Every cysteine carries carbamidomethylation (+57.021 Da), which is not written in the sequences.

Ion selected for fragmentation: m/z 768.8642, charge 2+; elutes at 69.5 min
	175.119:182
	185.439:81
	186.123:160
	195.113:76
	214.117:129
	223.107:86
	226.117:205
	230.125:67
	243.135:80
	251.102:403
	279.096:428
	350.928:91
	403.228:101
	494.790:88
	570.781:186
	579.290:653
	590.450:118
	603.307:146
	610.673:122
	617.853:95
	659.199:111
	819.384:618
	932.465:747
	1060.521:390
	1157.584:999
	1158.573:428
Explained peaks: y(1) = 175.119; int. PQ = 226.117; a(2) = 251.102; b(2) = 279.096; y(3) = 403.228; y(10)-NH3^2 = 570.781; y(10)^2 = 579.290; y(5) = 603.307; y(7) = 819.384; y(8) = 932.465; y(9) = 1060.521; y(10) = 1157.584
Likeliest peptide: N[Deamidated]YTPQLSEAEVER
Confidence in the match: 0.99
Modified residues: deamidation on N1
Formula: C65H101N17O26
Calculated mass: 1535.7104 Da
Matched intensity: 74%
Backbone bonds with an ion: 8 of 12
From protein: Neutrophil collagenase (MMP8, P22894)
Order not fixed by the main ion series: N1-Y2, S7-E8, A9-E10, V11-E12

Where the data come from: Sample source (organism): Homo sapiens. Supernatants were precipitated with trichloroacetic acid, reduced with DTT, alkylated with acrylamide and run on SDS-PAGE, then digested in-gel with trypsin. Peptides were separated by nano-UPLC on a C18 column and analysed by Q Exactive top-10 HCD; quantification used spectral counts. Sample conditions: material: monocyte culture supernatant (secretome); method: SDS-PAGE in-gel digest, nanoLC-MS/MS Q Exactive HCD, label-free. Peptides were produced with trypsin as the protease. The fragmentation method was HCD.